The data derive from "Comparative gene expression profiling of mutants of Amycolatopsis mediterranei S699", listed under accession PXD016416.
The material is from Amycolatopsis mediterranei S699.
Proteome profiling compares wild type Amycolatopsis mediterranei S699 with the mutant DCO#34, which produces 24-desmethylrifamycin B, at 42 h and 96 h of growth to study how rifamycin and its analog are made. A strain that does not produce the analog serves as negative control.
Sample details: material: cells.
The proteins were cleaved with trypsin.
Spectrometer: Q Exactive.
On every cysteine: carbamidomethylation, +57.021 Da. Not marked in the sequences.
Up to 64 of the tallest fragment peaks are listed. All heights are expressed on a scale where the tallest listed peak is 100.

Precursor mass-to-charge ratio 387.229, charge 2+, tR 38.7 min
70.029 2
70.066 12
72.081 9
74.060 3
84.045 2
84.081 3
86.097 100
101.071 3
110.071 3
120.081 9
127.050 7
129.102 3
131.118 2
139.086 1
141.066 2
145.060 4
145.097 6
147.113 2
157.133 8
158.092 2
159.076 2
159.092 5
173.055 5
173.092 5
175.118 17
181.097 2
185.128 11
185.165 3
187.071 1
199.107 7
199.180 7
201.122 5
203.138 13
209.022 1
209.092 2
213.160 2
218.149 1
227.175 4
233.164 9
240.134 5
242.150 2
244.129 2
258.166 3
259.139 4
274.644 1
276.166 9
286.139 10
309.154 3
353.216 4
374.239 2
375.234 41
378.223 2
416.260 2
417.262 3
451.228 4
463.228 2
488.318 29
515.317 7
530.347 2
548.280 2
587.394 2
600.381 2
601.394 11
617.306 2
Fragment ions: 175.12 -> y1, 276.17 -> y2, 375.23 -> y3, 488.32 -> y4, 173.06 -> b2, 286.14 -> b3, 158.09 -> y1-NH3, 259.14 -> y2-NH3, 145.06 -> a2, 378.22 -> prec-H2O++, 185.17 -> internal LV-CO, 199.18 -> internal LL-CO, 201.12 -> internal VT, 213.16 -> internal LV, 227.18 -> internal LL, 72.08 -> imm(V), 74.06 -> imm(T), 86.10 -> imm(L/I)
Possible sequences: {"GDLLVTR": "confident"}
Mods: none | Explained intensity: 58% | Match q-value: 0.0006